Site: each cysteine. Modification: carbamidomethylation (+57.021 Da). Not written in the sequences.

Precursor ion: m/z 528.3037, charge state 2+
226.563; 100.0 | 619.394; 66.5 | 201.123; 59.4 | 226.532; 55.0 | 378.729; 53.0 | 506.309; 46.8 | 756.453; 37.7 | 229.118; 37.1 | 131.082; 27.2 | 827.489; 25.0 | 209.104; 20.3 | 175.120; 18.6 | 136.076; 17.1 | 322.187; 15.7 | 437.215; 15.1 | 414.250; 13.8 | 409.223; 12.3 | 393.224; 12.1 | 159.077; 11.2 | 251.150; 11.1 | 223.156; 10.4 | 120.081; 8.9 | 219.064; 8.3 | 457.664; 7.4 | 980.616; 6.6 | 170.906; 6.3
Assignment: DLAHLLAFR, likely, 70% or DLAHLIAFR, unlikely, 30%
Neutral mass: 1054.593 Da
Assignments for the first candidate: 619.394 -> y5, 201.123 -> a2, 378.729 -> y6^2+, 506.309 -> y4, 756.453 -> y6, 229.118 -> b2, 827.489 -> y7, 209.104 -> internal AH, 175.120 -> y1, 322.187 -> y2, 437.215 -> b4, 414.250 -> y7^2+, 409.223 -> a4, 393.224 -> y3, 251.150 -> internal HL, 223.156 -> internal HL-CO, 120.081 -> Imm-F

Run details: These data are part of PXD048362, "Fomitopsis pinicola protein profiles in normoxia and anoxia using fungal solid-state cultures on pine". Organism of origin: Fomitopsis pinicola. The peptides result from digestion with trypsin. The mass spectrometer was Orbitrap Exploris 480.